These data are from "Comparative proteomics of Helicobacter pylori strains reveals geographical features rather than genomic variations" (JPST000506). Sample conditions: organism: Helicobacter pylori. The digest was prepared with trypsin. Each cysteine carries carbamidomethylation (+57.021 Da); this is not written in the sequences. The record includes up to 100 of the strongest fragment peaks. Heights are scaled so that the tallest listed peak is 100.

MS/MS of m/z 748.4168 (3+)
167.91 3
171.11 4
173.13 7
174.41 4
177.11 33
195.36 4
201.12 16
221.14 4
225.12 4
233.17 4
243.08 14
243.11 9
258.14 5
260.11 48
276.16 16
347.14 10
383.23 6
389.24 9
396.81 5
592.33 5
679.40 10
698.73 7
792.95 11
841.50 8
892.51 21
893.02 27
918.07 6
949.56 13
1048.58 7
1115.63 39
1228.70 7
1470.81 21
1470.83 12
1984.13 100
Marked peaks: 171.11 (int(LG)), 173.13 (int(SL-CO)), 201.12 (int(SL)), 243.08 (b2-NH3), 243.11 (int(NQ)), 258.14 (y2-H2O), 260.11 (b2), 276.16 (y2), 347.14 (b3), 389.24 (y3), 892.51 (y16²⁺), 1115.63 (y10), 1228.70 (y11), 1470.81 (y13), 1984.13 (y18)
First choice: MQSLSLLNQLGAKIDELIEK (prob. 90%)
Chemical formula: C98H171N25O32S; Calculated monoisotopic mass: 2242.2243 Da